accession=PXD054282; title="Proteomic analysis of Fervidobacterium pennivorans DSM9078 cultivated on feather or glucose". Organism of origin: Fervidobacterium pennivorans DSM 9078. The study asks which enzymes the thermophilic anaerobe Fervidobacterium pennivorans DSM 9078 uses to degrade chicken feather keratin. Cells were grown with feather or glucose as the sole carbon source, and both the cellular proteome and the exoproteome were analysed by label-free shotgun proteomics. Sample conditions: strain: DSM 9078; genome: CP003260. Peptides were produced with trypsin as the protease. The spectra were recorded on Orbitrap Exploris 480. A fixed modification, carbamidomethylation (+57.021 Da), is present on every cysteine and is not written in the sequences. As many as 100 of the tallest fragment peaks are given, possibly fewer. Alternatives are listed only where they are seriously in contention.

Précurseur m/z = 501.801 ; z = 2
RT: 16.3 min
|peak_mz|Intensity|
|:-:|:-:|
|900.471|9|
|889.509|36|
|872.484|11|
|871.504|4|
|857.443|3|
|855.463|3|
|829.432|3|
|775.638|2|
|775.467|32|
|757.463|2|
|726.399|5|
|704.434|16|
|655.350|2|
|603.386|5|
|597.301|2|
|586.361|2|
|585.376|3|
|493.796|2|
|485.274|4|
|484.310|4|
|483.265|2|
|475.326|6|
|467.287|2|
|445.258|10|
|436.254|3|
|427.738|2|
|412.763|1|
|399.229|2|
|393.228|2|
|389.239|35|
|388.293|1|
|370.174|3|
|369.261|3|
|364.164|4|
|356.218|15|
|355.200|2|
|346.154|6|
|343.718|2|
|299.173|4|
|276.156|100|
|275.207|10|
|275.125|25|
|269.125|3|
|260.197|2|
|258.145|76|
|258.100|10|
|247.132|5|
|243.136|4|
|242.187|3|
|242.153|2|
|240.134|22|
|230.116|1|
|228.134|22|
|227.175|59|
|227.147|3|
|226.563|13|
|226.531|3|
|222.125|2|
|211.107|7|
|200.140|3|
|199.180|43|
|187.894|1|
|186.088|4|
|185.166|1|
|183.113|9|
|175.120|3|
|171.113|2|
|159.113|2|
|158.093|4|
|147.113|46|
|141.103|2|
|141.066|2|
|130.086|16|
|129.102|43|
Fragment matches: y1-H2O at 129.102, y1-NH3 at 130.086, y1 at 147.113, a2 at 200.140, b2-NH3 at 211.107, b2 at 228.134, y2 at 275.207, b3 at 299.173, y6-H2O(2+) at 343.718, y3 at 388.293, y8-H2O(2+) at 436.254, y8(2+) at 445.258, y4 at 475.326, y5-H2O at 585.376, y5-NH3 at 586.361, b6-H2O at 597.301, y5 at 603.386, y6 at 704.434, y7-H2O at 757.463, y7 at 775.467, y8-H2O at 871.504, y8-NH3 at 872.484, y8 at 889.509
Call: INATQSLKK
ID confidence: 0.99
Mods: none
Chemical formula: C43H79N13O14
Calculated monoisotopic mass: 1001.5869 Da
Share of listed intensity explained: 36%
Backbone bonds with an ion: 8 of 8
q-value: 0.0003
Precursor neutral mass: 1001.587 Da
Order not fixed by the main ion series: none